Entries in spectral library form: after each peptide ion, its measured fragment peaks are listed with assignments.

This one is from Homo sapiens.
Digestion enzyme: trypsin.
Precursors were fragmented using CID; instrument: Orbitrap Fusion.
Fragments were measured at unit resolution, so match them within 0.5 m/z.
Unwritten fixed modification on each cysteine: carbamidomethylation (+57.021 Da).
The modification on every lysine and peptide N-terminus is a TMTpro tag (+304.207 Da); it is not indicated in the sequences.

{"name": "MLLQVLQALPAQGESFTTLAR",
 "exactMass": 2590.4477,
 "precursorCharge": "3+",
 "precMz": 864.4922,
 "peak_list": [[601.59,100.0,"b8^2"],[1277.75,46.9,"y12"],[639.56,29.3,"y12^2"],[658.06,29.3,"b9^2"],[1278.73,26.7,"y12 iso1"],[1314.90,19.1,"b9"],[852.17,12.7,"y16^2"],[696.05,11.9,"y13^2"],[501.76,11.5,"b6^2"],[1315.88,10.0,"b9 iso1"],[1165.10,9.3],[602.41,9.0],[445.49,8.0],[565.84,7.5],[1201.73,6.6,"b8"],[795.49,6.4],[907.77,6.3],[1166.00,6.0],[975.74,6.0],[658.99,6.0],[1027.53,5.9],[1037.93,5.8],[761.54,5.8],[947.99,5.8],[1006.90,5.6],[1018.52,5.4],[1002.65,5.4,"b6"],[981.63,5.3,"y9"],[773.51,5.2],[819.86,5.0],[956.72,4.8],[912.86,4.8],[1279.70,4.7],[640.53,4.6],[1015.52,4.6],[1202.83,4.6,"b8 iso1"],[502.41,4.5],[853.45,4.4],[1003.77,4.4,"b6 iso1"],[889.60,4.4,"b5"],[788.42,4.4],[1130.91,4.3],[850.39,4.3],[395.86,4.3],[1259.68,4.3],[790.52,4.2,"b4"],[1085.75,4.2],[1014.49,4.1],[1004.94,4.1],[938.91,4.1],[848.17,3.9],[1032.76,3.8],[888.77,3.8],[844.95,3.8],[1316.91,3.7],[1173.89,3.7],[992.42,3.7],[901.69,3.7],[957.97,3.7],[834.57,3.6],[1390.83,3.6,"y13"],[870.35,3.6],[976.73,3.5],[979.46,3.4],[1010.73,3.4],[1064.47,3.4],[600.59,3.3],[451.38,3.2],[1050.30,3.2],[968.13,3.2],[1053.64,3.2],[883.03,3.1],[1313.88,3.0],[760.43,3.0],[1060.76,3.0],[954.00,2.9],[1016.50,2.9],[914.79,2.8],[708.17,2.8],[1075.73,2.8],[1209.18,2.8],[908.62,2.8],[687.51,2.8],[1210.41,2.8],[1007.78,2.7],[1094.45,2.7],[838.28,2.7],[794.11,2.7],[530.70,2.7],[998.77,2.6],[1176.69,2.6],[1111.80,2.5],[965.78,2.5],[742.66,2.5],[1215.93,2.5],[994.82,2.4],[561.51,2.4,"y5"],[776.14,2.4],[1572.97,2.3],[846.78,2.3]]}
Estimated confidence: near certain